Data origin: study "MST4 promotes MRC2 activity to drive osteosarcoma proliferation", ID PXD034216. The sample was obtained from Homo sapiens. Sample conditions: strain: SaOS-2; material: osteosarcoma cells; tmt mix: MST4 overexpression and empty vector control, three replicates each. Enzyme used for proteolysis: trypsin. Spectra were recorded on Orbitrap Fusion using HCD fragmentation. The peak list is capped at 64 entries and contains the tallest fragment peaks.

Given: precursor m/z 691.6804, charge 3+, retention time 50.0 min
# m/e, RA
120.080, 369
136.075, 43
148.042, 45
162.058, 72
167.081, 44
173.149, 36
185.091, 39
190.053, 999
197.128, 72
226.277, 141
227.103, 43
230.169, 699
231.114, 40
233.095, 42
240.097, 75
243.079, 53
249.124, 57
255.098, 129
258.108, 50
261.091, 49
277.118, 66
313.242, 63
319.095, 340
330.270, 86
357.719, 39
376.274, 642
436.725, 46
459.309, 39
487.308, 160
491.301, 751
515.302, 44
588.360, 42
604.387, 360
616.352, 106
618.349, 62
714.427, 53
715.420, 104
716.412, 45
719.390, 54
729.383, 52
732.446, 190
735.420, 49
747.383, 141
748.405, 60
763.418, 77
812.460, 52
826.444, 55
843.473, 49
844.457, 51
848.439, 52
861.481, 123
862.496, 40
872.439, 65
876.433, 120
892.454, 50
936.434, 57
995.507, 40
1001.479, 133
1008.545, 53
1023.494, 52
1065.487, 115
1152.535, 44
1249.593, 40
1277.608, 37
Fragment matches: 120.080 [immonium F], 162.058 [a1], 190.053 [b1], 230.169 [tag ion], 233.095 [EM-CO internal], 240.097 [EQ-H2O internal], 243.079 [EM-H2O internal], 249.124 [EF-CO internal], 255.098 [b2-CH4SO], 258.108 [EQ internal], 261.091 [EM internal], 277.118 [EF internal], 319.095 [b2], 357.719 [y4-H2O++], 376.274 [y1], 459.309 [EK[TMT6plex]-CO internal], 487.308 [EK[TMT6plex] internal], 491.301 [y2], 604.387 [y3], 616.352 [EK[TMT6plex]E internal], 618.349 [MEK[TMT6plex] internal], 714.427 [y4-H2O], 715.420 [y4-NH3], 732.446 [y4], 763.418 [EK[TMT6plex]EF internal], 812.460 [y9++], 843.473 [y5-H2O], 844.457 [y5-NH3], 861.481 [y5], 872.439 [b5-CH4SO], 936.434 [b5], 1001.479 [b6-CH4SO], 1008.545 [y6], 1065.487 [b6]
Hits:
  [Acetyl]-M[Oxidation]EMEK[TMT6plex]EFEQIDK[TMT6plex] - high
Modifications: acetylation on the N-terminus, oxidation on M1, a TMT 6/10/11-plex tag on K5 and a TMT 6/10/11-plex tag on K12
Chemical formula: C84[13C]8H147N17[15N]2O30S2
Calculated mass: 2072.0212 Da
Error: -0.9 ppm
Cleavages seen: 10 of 11
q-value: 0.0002
Protein: Tyrosine-protein phosphatase non-receptor type 1 (PTPN1, P18031)
Protein positions: 1-12
Organism: Homo sapiens
Neutral mass: 2072.019 Da
Order taken from the database: E4-K5